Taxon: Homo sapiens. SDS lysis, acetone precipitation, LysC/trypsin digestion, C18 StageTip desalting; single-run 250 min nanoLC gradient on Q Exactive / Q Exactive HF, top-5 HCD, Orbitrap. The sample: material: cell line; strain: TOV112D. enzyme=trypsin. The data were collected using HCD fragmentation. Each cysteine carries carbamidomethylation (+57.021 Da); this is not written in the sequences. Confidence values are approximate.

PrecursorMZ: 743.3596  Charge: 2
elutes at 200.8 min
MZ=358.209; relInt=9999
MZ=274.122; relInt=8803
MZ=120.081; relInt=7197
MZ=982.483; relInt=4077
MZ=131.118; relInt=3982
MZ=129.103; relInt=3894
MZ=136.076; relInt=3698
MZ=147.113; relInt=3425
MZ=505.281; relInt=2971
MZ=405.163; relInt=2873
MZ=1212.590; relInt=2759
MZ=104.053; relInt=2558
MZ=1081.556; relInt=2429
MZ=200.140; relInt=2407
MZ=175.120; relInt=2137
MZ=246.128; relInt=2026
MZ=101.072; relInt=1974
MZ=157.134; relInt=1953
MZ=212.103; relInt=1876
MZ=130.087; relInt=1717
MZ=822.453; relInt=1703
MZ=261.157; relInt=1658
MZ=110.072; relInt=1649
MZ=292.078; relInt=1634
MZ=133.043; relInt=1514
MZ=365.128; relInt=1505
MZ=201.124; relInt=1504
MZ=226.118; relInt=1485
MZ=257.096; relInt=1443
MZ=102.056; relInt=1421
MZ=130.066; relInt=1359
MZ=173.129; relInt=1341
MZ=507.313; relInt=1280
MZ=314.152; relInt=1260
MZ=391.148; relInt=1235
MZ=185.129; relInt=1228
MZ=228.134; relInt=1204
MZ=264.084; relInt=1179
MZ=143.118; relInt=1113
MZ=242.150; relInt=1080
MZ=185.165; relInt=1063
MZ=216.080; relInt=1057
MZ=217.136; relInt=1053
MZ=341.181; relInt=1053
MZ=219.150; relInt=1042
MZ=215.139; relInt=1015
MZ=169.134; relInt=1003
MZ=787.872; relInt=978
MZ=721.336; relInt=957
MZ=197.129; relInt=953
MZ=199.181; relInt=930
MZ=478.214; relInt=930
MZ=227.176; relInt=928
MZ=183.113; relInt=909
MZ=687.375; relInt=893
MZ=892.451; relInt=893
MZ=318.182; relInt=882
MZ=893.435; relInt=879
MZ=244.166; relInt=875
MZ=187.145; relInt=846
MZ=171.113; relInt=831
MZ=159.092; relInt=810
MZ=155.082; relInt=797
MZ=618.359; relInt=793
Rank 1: ICMVCGFLFPNK
Chance of being right: 0.99
Other contenders: none close
Monoisotopic mass: 1484.6978 Da | Precursor error: +4.6 ppm | Matched intensity: 58% | Residues the ladder does not order: I1-C2, G6-F7
Fragment ions:
MZ=358.209; relInt=9999; id=y3
MZ=274.122; relInt=8803; id=b2
MZ=120.081; relInt=7197; id=imm F
MZ=982.483; relInt=4077; id=y8
MZ=131.118; relInt=3982; id=?
MZ=129.103; relInt=3894; id=y1-H2O
MZ=136.076; relInt=3698; id=?
MZ=147.113; relInt=3425; id=y1
MZ=505.281; relInt=2971; id=y4
MZ=405.163; relInt=2873; id=b3
MZ=1212.590; relInt=2759; id=y10
MZ=104.053; relInt=2558; id=imm M
MZ=1081.556; relInt=2429; id=y9
MZ=200.140; relInt=2407; id=?
MZ=175.120; relInt=2137; id=?
MZ=246.128; relInt=2026; id=a2
MZ=101.072; relInt=1974; id=?
MZ=157.134; relInt=1953; id=?
MZ=212.103; relInt=1876; id=PN internal
MZ=130.087; relInt=1717; id=y1-NH3
MZ=822.453; relInt=1703; id=y7
MZ=261.157; relInt=1658; id=y2
MZ=110.072; relInt=1649; id=?
MZ=292.078; relInt=1634; id=CM internal
MZ=133.043; relInt=1514; id=imm C(cam)
MZ=365.128; relInt=1505; id=CGF internal
MZ=201.124; relInt=1504; id=?
MZ=226.118; relInt=1485; id=?
MZ=257.096; relInt=1443; id=?
MZ=102.056; relInt=1421; id=?
MZ=130.066; relInt=1359; id=?
MZ=173.129; relInt=1341; id=?
MZ=507.313; relInt=1280; id=?
MZ=314.152; relInt=1260; id=?
MZ=391.148; relInt=1235; id=CMV internal
MZ=185.129; relInt=1228; id=?
MZ=228.134; relInt=1204; id=?
MZ=264.084; relInt=1179; id=CM-CO internal
MZ=143.118; relInt=1113; id=?
MZ=242.150; relInt=1080; id=?
MZ=185.165; relInt=1063; id=?
MZ=216.080; relInt=1057; id=?
MZ=217.136; relInt=1053; id=?
MZ=341.181; relInt=1053; id=y3-NH3
MZ=219.150; relInt=1042; id=?
MZ=215.139; relInt=1015; id=?
MZ=169.134; relInt=1003; id=?
MZ=787.872; relInt=978; id=?
MZ=721.336; relInt=957; id=?
MZ=197.129; relInt=953; id=?
MZ=199.181; relInt=930; id=?
MZ=478.214; relInt=930; id=CGFL internal
MZ=227.176; relInt=928; id=?
MZ=183.113; relInt=909; id=?
MZ=687.375; relInt=893; id=?
MZ=892.451; relInt=893; id=?
MZ=318.182; relInt=882; id=GFL internal
MZ=893.435; relInt=879; id=?
MZ=244.166; relInt=875; id=?
MZ=187.145; relInt=846; id=?
MZ=171.113; relInt=831; id=?
MZ=159.092; relInt=810; id=?
MZ=155.082; relInt=797; id=?
MZ=618.359; relInt=793; id=y5